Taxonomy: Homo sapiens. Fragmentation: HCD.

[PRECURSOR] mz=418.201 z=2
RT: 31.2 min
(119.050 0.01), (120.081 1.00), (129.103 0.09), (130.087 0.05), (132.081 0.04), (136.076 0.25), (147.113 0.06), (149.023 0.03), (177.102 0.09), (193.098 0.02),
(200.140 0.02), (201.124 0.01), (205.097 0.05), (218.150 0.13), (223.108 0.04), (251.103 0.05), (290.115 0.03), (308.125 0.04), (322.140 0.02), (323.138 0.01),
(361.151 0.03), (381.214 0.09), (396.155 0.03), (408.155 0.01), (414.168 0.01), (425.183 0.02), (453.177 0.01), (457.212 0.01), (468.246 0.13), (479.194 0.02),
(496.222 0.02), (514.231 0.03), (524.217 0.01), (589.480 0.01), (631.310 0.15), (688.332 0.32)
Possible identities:
- FGYSYAK (0.90)
Modifications: none
Molecular formula: C41H54N8O11
Matched intensity: 91%
From protein: GDP-L-fucose synthase (GFUS, Q13630)
Location: 141-147
Taxon: Homo sapiens
Fragment ions: 120.08: Imm-F; 688.33: y6; 136.08: Imm-Y; 631.31: y5; 218.15: y2; 468.25: y4; 177.10: a2; 381.21: y3; 129.10: y1-H2O; 147.11: y1; 130.09: y1-NH3; 205.10: b2; 251.10: internal-YS; 223.11: internal-YS-CO; 308.13: internal-GYS; 396.16: internal-YSY-H2O; 290.12: internal-GYS-H2O; 200.14: y2-H2O; 322.14: internal-SYA; 201.12: y2-NH3; 414.17: internal-YSY